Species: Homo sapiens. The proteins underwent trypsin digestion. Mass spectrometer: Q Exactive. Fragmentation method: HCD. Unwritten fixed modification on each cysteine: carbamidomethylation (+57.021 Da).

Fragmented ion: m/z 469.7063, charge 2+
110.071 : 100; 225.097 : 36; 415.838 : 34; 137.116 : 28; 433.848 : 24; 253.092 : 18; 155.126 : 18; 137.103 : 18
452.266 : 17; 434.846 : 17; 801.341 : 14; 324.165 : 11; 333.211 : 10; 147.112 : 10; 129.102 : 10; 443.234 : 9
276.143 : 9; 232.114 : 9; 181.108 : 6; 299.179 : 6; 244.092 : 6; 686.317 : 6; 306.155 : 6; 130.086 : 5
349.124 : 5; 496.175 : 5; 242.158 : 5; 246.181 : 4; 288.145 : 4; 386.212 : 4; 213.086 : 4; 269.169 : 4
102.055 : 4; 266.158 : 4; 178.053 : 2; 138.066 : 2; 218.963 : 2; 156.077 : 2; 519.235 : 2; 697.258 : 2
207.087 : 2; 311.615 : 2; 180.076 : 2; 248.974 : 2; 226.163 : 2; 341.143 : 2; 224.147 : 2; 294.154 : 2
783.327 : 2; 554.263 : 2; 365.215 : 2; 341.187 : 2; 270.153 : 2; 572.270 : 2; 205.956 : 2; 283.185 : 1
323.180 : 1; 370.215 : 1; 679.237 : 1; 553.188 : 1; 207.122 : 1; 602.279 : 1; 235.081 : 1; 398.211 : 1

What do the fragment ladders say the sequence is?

At charge 2+, a precursor m/z of 469.7063 gives a neutral mass of 937.398 Da.

Series: y; read from: C-terminus; start: water plus a proton (19.018):
y1 155.126: +136.108 = K(+8.01)
y2 242.158: +87.032 = S
y3 299.179: +57.021 = G
y4 386.212: +87.033 = S
y5 443.234: +57.022 = G
y6 572.270: +129.036 = E
y7 686.317: +114.047 = N
y8 801.341: +115.024 = D
What is left from the last y ion to MH+: 137.06 = H

b series read N-terminus first; origin at a proton (1.007):
b2 253.092: +252.085 = possibly D + H (order not shown)
b4 496.175: +243.083 = possibly D + Q, or E + N, or G + W (order not shown)
b? 697.258: +201.083 = possibly N + S (order not shown)
Step from the final b ion to the whole peptide (MH+ - H2O): 223.14 = unidentified residues

Matched to HDNEGSGSK[+8.0142], 937.398 Da calc.

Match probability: 99%
Identified fragments:
110.071 Imm-H
225.097 a2
137.116 y1-H2O
253.092 b2
155.126 y1
801.341 y8
443.234 y5
299.179 y3
244.092 int. NE
686.317 y7
349.124 b7++
496.175 b4
242.158 y2
386.212 y4
102.055 Imm-E
697.258 b7
311.615 b6-H2O++
224.147 y2-H2O
783.327 y8-H2O
554.263 y6-H2O
572.270 y6
679.237 b7-H2O
235.081 b2-H2O